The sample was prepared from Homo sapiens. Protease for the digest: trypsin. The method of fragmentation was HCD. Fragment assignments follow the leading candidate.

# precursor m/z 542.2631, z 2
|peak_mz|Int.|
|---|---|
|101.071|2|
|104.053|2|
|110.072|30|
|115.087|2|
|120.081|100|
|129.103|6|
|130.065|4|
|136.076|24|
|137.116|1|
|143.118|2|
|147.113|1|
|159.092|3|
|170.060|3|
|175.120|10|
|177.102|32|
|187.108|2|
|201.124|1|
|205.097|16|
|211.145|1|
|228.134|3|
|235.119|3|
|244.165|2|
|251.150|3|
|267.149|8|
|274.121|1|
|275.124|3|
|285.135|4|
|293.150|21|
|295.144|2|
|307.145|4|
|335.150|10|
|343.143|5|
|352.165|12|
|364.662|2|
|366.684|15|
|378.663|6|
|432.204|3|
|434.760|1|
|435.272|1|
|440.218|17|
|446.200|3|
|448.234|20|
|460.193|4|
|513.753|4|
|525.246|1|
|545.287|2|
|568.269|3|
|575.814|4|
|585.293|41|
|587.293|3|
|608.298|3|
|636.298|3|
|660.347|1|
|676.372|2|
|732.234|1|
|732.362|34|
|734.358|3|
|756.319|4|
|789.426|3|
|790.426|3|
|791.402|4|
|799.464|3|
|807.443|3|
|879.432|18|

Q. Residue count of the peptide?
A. 8 residues.

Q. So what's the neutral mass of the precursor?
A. With 1.00728 as the proton mass, (m/z − 1.00728) × 2 = 1082.512 Da.

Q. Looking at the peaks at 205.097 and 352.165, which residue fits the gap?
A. The gap equals 147.068 and corresponds to phenylalanine (F), which has a residue mass of 147.068.

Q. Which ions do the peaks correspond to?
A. y(1) +R (175.120); y(2) +C(cam) (335.150); y(3) +L (448.234); y(4) +H (585.293); y(4)++ (293.150); y(5) +F (732.362); y(5)++ (366.684); y(6) +F (879.432); y(6)++ (440.218); y(7)++ +F (513.753); b(2) +GF (205.097); b(3) +F (352.165); b(5) +FH (636.298); y(4)-NH3 (568.269); b(7)-H2O++ (446.200); a(2) (177.102); a(5) (608.298); int HL (251.150); int FF-CO (267.149); int LC(cam) (274.121); int FH (285.135); int FF (295.144); int FFH (432.204); int FFHL (545.287); imm H (110.072); imm F (120.081)

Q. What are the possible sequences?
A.
#1 GFFFHLC(cam)R (confident)

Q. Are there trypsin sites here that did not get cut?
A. There are none.

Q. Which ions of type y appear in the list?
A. y1, y2, y3, y4, y5, y6 and y7.

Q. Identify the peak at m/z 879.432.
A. m/z 879.432 is assigned as y(6), that is, the last 6 residues (FFHLCR), charge 1+.